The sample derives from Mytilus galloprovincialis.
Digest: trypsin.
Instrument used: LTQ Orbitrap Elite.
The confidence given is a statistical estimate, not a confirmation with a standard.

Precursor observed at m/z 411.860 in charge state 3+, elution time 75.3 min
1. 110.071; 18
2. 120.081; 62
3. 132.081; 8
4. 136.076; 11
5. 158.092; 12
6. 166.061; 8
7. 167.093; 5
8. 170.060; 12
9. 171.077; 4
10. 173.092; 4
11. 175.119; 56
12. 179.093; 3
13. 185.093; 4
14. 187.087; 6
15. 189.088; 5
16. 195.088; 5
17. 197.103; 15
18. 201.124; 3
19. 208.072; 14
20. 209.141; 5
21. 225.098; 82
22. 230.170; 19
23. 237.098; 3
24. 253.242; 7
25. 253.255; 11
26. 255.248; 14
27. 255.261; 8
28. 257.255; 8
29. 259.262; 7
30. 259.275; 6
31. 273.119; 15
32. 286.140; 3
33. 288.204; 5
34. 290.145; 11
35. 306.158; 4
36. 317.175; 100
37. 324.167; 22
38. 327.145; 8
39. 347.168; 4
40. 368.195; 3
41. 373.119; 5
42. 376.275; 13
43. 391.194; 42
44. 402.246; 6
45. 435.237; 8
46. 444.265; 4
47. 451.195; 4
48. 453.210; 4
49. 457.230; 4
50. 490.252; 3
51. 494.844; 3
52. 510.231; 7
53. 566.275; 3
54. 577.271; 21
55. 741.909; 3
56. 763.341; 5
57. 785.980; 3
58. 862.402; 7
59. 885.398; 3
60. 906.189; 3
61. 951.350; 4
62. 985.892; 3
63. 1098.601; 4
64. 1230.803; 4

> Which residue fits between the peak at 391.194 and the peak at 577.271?
Measured gap 186.077 versus residue mass 186.079: a match to tryptophan (W).

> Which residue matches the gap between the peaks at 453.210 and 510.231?
gap=57.021; residue=glycine (G); residue mass=57.021

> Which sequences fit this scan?
SHVEGFWTDR
Estimated confidence: confident

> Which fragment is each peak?
imm. H 110.071
imm. F 120.081
y1-17 158.092
y1 175.119
a2 197.103
b2 225.098
y2-17 273.119
int VEG 286.140
y2 290.145
b3-18 306.158
b3 324.167
y3 391.194
b4 453.210
b5 510.231
y4 577.271

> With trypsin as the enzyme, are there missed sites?
Missed cleavages: none.

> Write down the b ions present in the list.
b2, b3, b4 and b5.